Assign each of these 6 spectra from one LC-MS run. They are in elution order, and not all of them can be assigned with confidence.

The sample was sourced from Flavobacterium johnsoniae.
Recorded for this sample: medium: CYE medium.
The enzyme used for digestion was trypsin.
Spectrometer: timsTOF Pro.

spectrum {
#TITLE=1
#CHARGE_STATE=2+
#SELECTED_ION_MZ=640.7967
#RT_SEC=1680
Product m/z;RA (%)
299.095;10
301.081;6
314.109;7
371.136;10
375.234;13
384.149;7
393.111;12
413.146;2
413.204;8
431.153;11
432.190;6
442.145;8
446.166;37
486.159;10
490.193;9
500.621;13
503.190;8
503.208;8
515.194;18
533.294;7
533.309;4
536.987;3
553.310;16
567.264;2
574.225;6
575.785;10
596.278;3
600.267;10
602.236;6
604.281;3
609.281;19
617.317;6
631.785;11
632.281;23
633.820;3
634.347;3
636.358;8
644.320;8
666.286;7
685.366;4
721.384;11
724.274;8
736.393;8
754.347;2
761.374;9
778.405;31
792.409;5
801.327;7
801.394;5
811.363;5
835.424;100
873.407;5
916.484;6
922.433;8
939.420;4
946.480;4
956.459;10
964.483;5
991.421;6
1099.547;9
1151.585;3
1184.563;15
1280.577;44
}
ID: N[-17.0265]SNFGGSTSAISR - less likely, 35%; or NSN[-17.0265]FGGSTSAISR - less likely, 35%
The site of the modification is ambiguous.
Fragment assignments (best match): {"y9": 835.424, "precursor": 1280.577, "b4": 446.166, "y8": 778.405, "precursor-NH3(2+)": 632.281, "y3": 375.234, "y7": 721.384, "precursor-H2O(2+)": 631.785, "b5-NH3": 486.159, "b3": 299.095, "y8-NH3": 761.374, "b5": 503.190, "y6-NH3": 617.317, "y10-H2O": 964.483, "y5": 533.309, "y6": 634.347}

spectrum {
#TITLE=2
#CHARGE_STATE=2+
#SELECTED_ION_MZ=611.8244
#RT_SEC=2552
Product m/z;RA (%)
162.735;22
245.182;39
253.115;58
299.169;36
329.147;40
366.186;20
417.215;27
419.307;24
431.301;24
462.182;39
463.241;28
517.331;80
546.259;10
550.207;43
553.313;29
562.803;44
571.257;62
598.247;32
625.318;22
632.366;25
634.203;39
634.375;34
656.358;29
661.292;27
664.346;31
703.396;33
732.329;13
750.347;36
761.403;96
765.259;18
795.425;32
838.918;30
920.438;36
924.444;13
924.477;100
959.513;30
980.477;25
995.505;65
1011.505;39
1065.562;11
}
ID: VGAAYEN[+0.9840]SLLGK - more likely than not, 65%
Fragment assignments: {"y8": 924.477, "y7": 761.403, "y5": 517.331, "y9": 995.505, "b4": 299.169, "y6": 632.366}

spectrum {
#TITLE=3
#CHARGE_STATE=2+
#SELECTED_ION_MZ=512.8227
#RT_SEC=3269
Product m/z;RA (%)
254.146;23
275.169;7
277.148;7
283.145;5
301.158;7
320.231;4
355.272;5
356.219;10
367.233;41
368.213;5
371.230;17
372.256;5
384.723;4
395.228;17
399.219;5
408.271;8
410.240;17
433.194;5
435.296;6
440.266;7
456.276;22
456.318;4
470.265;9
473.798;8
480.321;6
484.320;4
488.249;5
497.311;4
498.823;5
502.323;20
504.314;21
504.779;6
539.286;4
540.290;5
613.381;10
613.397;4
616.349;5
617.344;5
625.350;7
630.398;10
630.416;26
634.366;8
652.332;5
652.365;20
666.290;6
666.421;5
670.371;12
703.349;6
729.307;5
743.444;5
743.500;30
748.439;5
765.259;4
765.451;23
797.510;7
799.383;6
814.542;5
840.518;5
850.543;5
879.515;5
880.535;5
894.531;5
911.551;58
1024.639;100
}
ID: LD[-18.0106]AIKEILK - highly likely, 90%
Fragment assignments: {"precursor": 1024.639, "y8": 911.551, "a4": 367.233, "y6": 743.500, "y5": 630.416, "b7": 765.451, "a3": 254.146, "y8(2+)": 456.276, "precursor-NH3(2+)": 504.314, "y4": 502.323, "b6": 652.365, "IKE internal": 371.230, "b4": 395.228, "D[-18.0106]AIK internal": 410.240, "EIL internal": 356.219, "y7-NH3": 797.510, "y6(2+)": 372.256, "y3-H2O": 355.272, "y8-NH3": 894.531, "y7": 814.542, "y4-H2O": 484.320, "y5-NH3": 613.397}

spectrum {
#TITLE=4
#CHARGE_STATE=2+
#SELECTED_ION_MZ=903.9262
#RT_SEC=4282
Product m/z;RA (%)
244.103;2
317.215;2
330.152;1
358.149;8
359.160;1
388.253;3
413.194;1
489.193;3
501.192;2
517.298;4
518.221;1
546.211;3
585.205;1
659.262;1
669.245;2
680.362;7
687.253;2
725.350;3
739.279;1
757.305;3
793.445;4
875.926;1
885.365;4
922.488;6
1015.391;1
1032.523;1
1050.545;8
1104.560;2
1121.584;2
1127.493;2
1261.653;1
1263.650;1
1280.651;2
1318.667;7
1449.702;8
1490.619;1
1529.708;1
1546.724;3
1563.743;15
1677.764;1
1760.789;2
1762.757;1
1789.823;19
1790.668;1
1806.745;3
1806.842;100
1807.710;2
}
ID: GWNMGGT[-18.0106]AQELYEAGIK - highly likely, 85%
Fragment assignments: {"precursor": 1806.842, "y15": 1563.743, "b3": 358.149, "y9": 1050.545, "y14": 1449.702, "y6": 680.362, "y13": 1318.667, "y8": 922.488, "y5": 517.298, "y7": 793.445, "b9": 885.365, "b5": 546.211, "y14(2+)": 725.350, "y4": 388.253, "b4": 489.193, "b8": 757.305, "y15-NH3": 1546.724, "y10": 1121.584, "b7-NH3": 669.245, "y10-NH3": 1104.560, "b11": 1127.493, "y3": 317.215, "a5": 518.221, "a3": 330.152, "b14": 1490.619, "y12": 1261.653, "y9-H2O": 1032.523}

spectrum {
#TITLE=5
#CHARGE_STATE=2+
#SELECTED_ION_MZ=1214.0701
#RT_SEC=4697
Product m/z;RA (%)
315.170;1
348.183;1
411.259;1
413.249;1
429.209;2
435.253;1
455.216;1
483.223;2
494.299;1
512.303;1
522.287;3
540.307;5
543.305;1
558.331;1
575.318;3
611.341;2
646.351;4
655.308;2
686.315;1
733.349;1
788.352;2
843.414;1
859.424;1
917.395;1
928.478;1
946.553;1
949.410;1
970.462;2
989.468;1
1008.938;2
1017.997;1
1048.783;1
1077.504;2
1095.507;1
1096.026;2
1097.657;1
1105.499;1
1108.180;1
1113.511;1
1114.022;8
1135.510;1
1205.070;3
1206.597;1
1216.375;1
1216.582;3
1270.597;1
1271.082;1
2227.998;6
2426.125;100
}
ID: SLPLEN[+0.9840]GFEFTNMNWAQVSNK - highly likely, 85%
Fragment assignments: {"y19(2+)": 1114.022, "b5": 540.307, "y6": 646.351, "y5": 575.318, "precursor-H2O(2+)": 1205.070, "b5-H2O": 522.287, "y9": 1077.504, "y17(2+)": 1008.938, "QVSN internal": 429.209, "b9-H2O": 970.462, "y3": 348.183, "PLEN[+0.9840] internal": 455.216, "a5": 512.303, "y19-NH3(2+)": 1105.499, "b4": 411.259, "b8": 859.424, "y8-H2O": 928.478, "b10": 1135.510}

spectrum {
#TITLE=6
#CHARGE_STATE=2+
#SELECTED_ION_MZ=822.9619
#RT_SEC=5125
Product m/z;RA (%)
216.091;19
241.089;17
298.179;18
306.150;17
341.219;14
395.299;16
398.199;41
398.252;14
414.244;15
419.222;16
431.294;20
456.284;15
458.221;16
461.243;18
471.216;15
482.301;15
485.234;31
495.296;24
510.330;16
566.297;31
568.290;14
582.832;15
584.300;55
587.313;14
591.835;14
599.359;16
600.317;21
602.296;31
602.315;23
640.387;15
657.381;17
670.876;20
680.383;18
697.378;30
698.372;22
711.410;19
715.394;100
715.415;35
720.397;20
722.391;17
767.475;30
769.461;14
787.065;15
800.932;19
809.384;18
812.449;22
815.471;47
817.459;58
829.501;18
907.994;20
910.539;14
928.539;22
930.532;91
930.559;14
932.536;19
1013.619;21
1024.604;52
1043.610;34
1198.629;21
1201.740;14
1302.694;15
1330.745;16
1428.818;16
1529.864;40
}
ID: NTSLSVLPIVGTFVTP - highly likely, 90%
Fragment assignments: {"b7": 715.394, "y9": 930.532, "b6-H2O": 584.300, "b10": 1024.604, "y8-H2O": 815.471, "b4-H2O": 398.199, "b15": 1529.864, "y10": 1043.610, "b5-H2O": 485.234, "b7-H2O": 697.378, "b6": 602.315, "b8": 812.449, "b7-NH3": 698.372, "y7": 720.397, "y3-H2O": 298.179, "b14": 1428.818}